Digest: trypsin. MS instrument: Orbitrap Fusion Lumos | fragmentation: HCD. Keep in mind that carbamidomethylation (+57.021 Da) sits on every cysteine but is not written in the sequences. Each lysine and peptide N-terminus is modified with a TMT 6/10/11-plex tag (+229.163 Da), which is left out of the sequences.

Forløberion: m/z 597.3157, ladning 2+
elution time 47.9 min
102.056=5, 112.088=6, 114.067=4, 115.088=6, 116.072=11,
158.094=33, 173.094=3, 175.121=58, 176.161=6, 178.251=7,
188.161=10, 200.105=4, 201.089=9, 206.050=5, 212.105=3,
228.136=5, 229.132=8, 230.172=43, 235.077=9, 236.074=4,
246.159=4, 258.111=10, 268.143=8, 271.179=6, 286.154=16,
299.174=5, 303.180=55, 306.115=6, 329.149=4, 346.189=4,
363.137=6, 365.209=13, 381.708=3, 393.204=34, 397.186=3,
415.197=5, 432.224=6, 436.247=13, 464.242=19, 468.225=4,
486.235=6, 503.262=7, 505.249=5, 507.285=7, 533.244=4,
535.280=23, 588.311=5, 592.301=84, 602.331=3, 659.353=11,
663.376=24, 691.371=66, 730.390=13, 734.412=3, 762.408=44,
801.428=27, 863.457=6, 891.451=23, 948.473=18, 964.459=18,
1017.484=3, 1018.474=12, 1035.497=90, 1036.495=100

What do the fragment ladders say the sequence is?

The precursor has m/z 597.3157 and charge 2+, which gives a neutral mass of 1192.617 Da.

y fragments, read from the C-terminus, starting with one water and one proton (19.018):
y1 175.121: +156.103 = R
y2 246.159: +71.038 = A
y3 303.180: +57.021 = G
y4 432.224: +129.044 = E
y5 503.262: +71.038 = A
y6 602.331: +99.069 = V
y7 659.353: +57.022 = G
y8 730.390: +71.037 = A
y9 801.428: +71.038 = A
MH+ exceeds the last y ion by 392.20, corresponding to M(+31.99) with the terminal +229.16

b series, N-terminal end first, starting from the mass of a proton (1.007):
b1 393.204: +392.197 = M(+31.99) with the terminal +229.16
b2 464.242: +71.038 = A
b3 535.280: +71.038 = A
b4 592.301: +57.021 = G
b5 691.371: +99.070 = V
b6 762.408: +71.037 = A
b7 891.451: +129.043 = E
b8 948.473: +57.022 = G
Gap between the last b ion and the whole peptide (MH+, less water): 227.14 = a gap consistent with A + R, or L/I + N, or Q + V

Match = M(diox)AAGVAEGAR, mass (calc.) = 1192.607 Da.

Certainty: 0.90
Peak assignments: {"102.06": "Imm-E", "112.09": "Imm-R-NH3", "158.09": "y1-NH3+", "173.09": "AE-CO internal", "175.12": "y1+", "200.11": "AAG internal", "201.09": "AE internal", "228.14": "AGV internal", "229.13": "y2-NH3+", "230.17": "intact tag", "246.16": "y2+", "258.11": "AEG internal", "286.15": "y3-NH3+", "299.17": "AAGV internal", "303.18": "y3+", "329.15": "AEGA internal", "365.21": "a1+", "393.20": "b1+", "415.20": "y4-NH3+", "432.22": "y4+", "436.25": "a2+", "464.24": "b2+", "486.24": "y5-NH3+", "503.26": "y5+", "507.29": "a3+", "535.28": "b3+", "588.31": "parent-H2O++", "592.30": "b4+", "602.33": "y6+", "659.35": "y7+", "663.38": "a5+", "691.37": "b5+", "730.39": "y8+", "734.41": "a6+", "762.41": "b6+", "801.43": "y9+", "863.46": "a7+", "891.45": "b7+", "948.47": "b8+"}